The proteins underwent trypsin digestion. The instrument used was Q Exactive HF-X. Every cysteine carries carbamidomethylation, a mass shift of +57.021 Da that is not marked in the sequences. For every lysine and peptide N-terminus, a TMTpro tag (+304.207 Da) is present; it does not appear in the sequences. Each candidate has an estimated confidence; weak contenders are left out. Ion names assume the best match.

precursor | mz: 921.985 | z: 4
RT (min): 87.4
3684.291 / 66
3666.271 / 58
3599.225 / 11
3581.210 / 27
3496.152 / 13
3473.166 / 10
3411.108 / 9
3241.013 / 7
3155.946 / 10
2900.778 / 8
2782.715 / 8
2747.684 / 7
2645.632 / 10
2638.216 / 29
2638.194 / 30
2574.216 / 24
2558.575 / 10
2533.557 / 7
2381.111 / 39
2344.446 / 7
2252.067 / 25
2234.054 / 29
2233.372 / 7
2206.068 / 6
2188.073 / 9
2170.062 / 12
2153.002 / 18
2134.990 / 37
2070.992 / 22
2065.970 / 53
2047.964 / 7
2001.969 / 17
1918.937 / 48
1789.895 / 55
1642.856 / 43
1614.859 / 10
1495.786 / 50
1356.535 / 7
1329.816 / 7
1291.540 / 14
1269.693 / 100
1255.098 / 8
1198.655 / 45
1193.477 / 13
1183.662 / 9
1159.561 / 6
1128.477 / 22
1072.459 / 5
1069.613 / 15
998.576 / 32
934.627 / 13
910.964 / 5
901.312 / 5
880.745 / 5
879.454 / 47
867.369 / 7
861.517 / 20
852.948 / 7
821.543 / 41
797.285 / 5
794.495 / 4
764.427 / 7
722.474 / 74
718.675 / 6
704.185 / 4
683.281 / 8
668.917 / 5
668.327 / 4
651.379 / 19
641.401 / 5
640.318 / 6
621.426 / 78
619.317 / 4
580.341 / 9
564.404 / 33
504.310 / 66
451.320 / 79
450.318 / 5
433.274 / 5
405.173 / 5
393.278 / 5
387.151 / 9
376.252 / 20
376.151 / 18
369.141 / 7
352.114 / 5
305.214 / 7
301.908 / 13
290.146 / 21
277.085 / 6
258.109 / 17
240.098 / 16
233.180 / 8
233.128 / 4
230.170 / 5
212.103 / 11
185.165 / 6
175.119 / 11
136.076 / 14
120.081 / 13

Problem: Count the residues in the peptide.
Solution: Its length is 27 residues.

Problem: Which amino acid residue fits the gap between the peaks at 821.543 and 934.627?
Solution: The gap equals 113.084 and corresponds to leucine or isoleucine (L/I), which has a residue mass of 113.084.

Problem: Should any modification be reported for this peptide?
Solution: Yes, the peptide has oxidation on M13 and oxidation on M15.

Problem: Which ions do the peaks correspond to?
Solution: y1+ at 451.320, y2+ at 564.404, y3+ at 621.426, y4+ at 722.474, y5+ at 821.543, y6+ at 934.627, b1+ at 433.274, b2+ at 580.341, b3+ at 651.379, b5+ at 861.517, b6+ at 998.576, b7+ at 1069.613, b8+ at 1198.655, b9+ at 1269.693, b11+ at 1495.786, b12+ at 1642.856, b13+ at 1789.895, b14+ at 1918.937, b15+ at 2065.970, b16+ at 2153.002, b17+ at 2252.067, b18+ at 2381.111, b19++ at 1255.098, b20+ at 2638.216, b15-CH4SO+ at 2001.969, b15-H2O+ at 2047.964, b16-H2O+ at 2134.990, b17-CH4SO+ at 2188.073, b17-H2O+ at 2234.054, b20-CH4SO+ at 2574.216, a12+ at 1614.859, internal EQ-H2O at 240.098, internal EQ at 258.109, internal M[Oxidation]E at 277.085, internal EQE-H2O at 369.141, internal EQE at 387.151, internal PIHAEA at 619.317, internal PEFM[Oxidation]EM[Oxidation] at 797.285, imm. F at 120.081, intact tag at 305.214

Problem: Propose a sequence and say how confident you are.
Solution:
1. QFAPIHAEAPEFM[Oxidation]EM[Oxidation]SVEQEILVTGIK: 0.99

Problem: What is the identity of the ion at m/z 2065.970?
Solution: The m/z 2065.970 peak is b15+, meaning the first 15 residues (QFAPIHAEAPEFMEM), charge 1+.

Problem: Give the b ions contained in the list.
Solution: b1, b2, b3, b5, b6, b7, b8, b9, b11, b12, b13, b14, b15, b16, b17, b18, b19 and b20.

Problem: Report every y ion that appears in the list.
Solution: y1, y2, y3, y4, y5 and y6.

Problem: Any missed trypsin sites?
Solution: No missed cleavages.